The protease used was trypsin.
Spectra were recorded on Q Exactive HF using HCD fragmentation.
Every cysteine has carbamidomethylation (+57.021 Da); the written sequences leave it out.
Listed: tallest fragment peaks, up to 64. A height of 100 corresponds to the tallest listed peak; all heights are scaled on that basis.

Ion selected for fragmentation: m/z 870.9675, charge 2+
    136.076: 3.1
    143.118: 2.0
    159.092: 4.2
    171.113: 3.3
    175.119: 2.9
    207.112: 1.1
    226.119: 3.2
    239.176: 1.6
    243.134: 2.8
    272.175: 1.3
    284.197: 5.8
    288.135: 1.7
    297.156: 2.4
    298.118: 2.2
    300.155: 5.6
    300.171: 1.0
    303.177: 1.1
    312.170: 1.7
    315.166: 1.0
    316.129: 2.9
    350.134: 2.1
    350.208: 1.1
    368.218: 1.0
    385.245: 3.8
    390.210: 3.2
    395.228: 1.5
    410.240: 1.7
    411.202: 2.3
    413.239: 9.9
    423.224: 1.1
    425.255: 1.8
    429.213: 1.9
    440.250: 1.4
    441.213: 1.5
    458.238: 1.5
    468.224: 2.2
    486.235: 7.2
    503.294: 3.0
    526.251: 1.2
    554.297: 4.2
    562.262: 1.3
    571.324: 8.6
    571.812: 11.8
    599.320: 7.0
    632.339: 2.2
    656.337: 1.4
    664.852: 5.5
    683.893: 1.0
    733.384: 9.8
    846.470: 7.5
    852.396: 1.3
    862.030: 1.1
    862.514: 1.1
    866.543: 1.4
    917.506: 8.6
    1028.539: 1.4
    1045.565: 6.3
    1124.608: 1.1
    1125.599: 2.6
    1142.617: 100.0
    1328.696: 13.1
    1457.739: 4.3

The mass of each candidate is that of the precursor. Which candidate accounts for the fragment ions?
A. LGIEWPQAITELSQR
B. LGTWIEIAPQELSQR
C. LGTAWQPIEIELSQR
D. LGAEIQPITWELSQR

The answer is A. b and y ions that find a matching peak: 18 for A, 8 for B, 6 for C and 6 for D.

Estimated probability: 99%
Fragment ions:
1142.617	y10
1328.696	y11
571.812	y10²⁺
413.239	b4
733.384	y6
917.506	y8
571.324	a5
846.470	y7
486.235	int GIEW
599.320	b5
1045.565	y9
284.197	b3
300.155	int GIE
664.852	y11²⁺
1457.739	y12
159.092	imm. W
385.245	a4
171.113	b2
226.119	int PQ
390.210	y3
503.294	y4
175.119	y1
316.129	int EW
243.134	int IE
1125.599	y10-NH3
297.156	int PQA
411.202	int IEW-H2O
298.118	int EW-H2O
632.339	y5
143.118	a2
429.213	int IEW
288.135	int EW-CO
410.240	int PQAI
395.228	b4-H2O
1028.539	y9-NH3
656.337	y11-NH3²⁺
303.177	y2
1124.608	y10-H2O